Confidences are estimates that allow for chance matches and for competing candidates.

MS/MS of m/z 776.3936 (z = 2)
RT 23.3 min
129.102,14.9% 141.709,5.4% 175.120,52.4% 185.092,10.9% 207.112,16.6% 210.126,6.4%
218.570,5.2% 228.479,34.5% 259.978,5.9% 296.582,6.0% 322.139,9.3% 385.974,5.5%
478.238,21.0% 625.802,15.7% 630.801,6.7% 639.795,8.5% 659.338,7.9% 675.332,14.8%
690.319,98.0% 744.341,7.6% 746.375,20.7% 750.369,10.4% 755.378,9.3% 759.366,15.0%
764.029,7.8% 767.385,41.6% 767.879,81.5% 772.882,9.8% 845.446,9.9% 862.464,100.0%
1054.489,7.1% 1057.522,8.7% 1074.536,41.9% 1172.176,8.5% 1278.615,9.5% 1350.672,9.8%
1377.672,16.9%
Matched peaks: 175.120 = y1; 862.464 = y7; 1074.536 = y9; 659.338 = y11^2; 322.139 = b3; 478.238 = b4; 690.319 = b6; 1054.489 = b9; 1278.615 = b11; 639.795 = b11^2; 1377.672 = b12; 845.446 = y7-NH3; 1057.522 = y9-NH3; 630.801 = b11-H2O^2; 207.112 = a2; 767.385 = parent-H2O^2; 767.879 = parent-NH3^2
Call: SFSRPDHLNSHVR
Est. probability: 99%
Also possible: -
Modifications: none; Chemical formula: C66H102N24O20; Monoisotopic mass: 1550.7702 Da; Share of listed intensity explained: 71%; Protein: Myc-associated zinc finger protein (MAZ, P56270); Residues: 345-357; Organism: Homo sapiens

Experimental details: The material is from Homo sapiens. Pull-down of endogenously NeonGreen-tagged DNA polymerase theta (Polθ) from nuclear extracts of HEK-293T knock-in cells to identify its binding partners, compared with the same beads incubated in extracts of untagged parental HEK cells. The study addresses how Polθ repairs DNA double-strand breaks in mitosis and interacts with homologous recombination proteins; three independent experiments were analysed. Recorded for this sample: strain: HEK-293T; material: nuclear extract; extract: mNeonGreen-Trap immunoprecipitation. Digestion was done with trypsin. The instrument in this experiment was Orbitrap Exploris 480; ions were fragmented by HCD.